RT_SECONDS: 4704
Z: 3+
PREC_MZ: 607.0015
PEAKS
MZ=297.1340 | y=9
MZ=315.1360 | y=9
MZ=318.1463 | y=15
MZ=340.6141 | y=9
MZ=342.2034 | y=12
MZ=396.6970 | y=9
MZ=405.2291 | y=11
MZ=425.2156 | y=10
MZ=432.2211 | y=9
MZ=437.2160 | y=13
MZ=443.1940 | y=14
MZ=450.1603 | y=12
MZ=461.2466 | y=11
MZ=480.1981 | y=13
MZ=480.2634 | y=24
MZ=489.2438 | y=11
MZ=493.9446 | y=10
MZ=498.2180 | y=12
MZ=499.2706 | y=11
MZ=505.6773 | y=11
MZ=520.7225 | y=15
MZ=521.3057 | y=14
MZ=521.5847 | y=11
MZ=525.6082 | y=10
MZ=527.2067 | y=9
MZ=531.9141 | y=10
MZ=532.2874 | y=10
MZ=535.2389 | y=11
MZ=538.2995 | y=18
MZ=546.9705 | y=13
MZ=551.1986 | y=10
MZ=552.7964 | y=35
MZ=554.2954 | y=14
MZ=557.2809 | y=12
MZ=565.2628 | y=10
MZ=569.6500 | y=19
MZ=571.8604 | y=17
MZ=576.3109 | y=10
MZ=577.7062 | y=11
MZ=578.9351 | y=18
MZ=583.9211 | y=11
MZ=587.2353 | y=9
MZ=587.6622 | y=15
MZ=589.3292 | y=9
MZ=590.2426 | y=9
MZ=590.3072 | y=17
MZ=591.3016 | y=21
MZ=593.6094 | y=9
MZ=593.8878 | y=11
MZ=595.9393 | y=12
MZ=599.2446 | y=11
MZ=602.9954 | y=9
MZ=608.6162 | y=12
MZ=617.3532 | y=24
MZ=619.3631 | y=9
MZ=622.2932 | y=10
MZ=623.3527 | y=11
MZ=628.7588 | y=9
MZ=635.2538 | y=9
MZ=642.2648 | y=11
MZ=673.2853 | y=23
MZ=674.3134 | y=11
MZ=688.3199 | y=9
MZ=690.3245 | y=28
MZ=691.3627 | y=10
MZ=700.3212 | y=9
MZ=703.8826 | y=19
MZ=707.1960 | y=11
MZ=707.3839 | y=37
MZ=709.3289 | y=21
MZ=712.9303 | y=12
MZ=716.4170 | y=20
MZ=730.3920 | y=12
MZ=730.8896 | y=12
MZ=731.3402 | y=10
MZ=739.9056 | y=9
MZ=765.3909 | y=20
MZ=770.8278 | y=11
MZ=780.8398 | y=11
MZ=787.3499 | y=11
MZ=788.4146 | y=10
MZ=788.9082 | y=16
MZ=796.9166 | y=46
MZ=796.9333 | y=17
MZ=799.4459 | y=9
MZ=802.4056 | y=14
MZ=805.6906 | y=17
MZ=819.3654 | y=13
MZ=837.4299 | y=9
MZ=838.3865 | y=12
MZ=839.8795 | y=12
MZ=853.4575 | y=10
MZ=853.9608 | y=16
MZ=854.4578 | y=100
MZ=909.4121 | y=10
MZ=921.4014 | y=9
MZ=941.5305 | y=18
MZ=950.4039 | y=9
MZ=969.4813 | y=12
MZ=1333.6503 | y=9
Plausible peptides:
#1 LLDAHTNIAT(-h2o)AVLDEIK (probable)
Modified residues: dehydration on T10 | Elemental formula: C81H135N21O26 | Precursor error: -3.3 ppm | Neutral mass: 1817.983 Da | Stretches of unproven order: H5-N7, A9-A11, L13-K17
Peak identities:
- y5, 617.3532
- y6, 716.4170
- y9, 941.5305
- y13++, 703.8826
- y15++, 796.9166
- y16++, 853.4575
- b3, 342.2034
- b7, 765.3909
- y11-NH3++, 576.3109
- y14-H2O++, 730.3920
- y14-NH3++, 730.8896
- y15-NH3++, 788.4146
- b5-H2O, 532.2874
- b14-NH3++, 707.3839
- y16++ isotope, 853.9608

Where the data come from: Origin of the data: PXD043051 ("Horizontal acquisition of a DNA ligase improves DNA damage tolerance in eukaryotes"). Biological source: Adineta vaga. Recorded for this sample: material: whole animal soluble protein extract. Digest: trypsin. Which instrument? timsTOF Pro.